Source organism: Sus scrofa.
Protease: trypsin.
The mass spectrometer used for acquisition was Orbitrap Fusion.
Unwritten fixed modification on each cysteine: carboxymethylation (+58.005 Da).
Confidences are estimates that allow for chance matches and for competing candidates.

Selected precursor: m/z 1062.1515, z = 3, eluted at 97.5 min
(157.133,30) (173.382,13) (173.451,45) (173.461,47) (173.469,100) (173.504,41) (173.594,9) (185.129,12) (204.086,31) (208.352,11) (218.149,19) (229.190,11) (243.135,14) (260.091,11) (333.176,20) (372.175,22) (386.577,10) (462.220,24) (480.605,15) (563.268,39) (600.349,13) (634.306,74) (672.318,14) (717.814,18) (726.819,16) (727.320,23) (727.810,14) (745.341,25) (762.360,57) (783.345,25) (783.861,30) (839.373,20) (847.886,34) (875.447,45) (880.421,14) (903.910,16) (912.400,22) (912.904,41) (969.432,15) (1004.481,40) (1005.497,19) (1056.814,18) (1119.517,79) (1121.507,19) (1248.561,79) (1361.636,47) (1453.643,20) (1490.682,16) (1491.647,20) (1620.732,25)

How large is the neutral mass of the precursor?
The expression (m/z − 1.00728) × 3 evaluates to 3183.433 Da.

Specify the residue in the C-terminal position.
Lysine (K).

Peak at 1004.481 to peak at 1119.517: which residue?
Peak-to-peak difference 115.036; matches aspartate (D), residue mass 115.027.

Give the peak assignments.
- 218.149: y2 +AK
- 333.176: y3 +D
- 462.220: y4 +E
- 563.268: y5 +T
- 634.306: y6 +A
- 762.360: y7 +Q
- 875.447: y8 +L
- 1004.481: y9 +E
- 1119.517: y10 +D
- 1248.561: y11 +E
- 1361.636: y12 +L
- 1490.682: y13 +E
- 185.129: b2 +AL
- 726.819: b12++
- 847.886: b14++ +LE
- 912.400: b15++ +E
- 745.341: y7-NH3
- 672.318: y12-H2O++
- 1491.647: y25-H2O++
- 717.814: b12-H2O++
- 839.373: b14-NH3++
- 157.133: a2
- 243.135: internal LE
- 372.175: internal LEE
- 727.320: b12++ isotope
- 912.904: b15++ isotope

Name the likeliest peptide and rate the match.
ALETQM[Oxidation]EEM[Oxidation]KTQLEELEDELQATEDAK [99%]

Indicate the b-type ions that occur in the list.
b2, b12, b14 and b15.

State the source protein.
Myosin-11 (A0A480XQF0), residues 1566 to 1592 (shared; other genes: 21).